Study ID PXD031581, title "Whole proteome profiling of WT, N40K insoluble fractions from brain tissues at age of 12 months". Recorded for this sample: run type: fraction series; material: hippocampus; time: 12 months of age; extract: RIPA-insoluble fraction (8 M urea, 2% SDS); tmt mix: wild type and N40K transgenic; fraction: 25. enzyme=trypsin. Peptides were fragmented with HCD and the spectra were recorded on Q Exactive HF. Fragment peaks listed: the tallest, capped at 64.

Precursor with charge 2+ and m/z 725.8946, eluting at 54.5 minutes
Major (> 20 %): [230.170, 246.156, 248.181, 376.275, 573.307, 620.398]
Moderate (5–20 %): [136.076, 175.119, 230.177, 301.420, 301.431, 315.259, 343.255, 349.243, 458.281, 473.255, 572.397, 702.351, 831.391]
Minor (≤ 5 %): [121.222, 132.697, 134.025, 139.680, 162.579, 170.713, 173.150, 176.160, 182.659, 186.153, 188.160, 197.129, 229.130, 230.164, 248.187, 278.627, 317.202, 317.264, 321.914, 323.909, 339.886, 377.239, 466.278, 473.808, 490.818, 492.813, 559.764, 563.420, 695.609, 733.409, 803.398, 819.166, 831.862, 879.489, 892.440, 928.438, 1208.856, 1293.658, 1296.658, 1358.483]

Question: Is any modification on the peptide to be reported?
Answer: Yes. Modification entry: a TMT 6/10/11-plex tag on the N-terminus and a TMT 6/10/11-plex tag on K8.

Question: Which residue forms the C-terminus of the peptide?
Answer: K, that is, lysine.

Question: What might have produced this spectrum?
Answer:
#1 [+229.1629]-IDDEEPFK[+229.1629]	confident, 99%

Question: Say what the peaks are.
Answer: cleaved tag 230.170, a1 315.259, b1 343.255, y1 376.275, b2 458.281, b3 573.307, y3 620.398, b4 702.351, a5 803.398, b5 831.391, b6 928.438

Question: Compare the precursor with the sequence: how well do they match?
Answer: With a calculated m/z of 725.8951, the error comes to -0.7 ppm.

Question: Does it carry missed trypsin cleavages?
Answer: None.

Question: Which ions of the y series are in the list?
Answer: y1 and y3.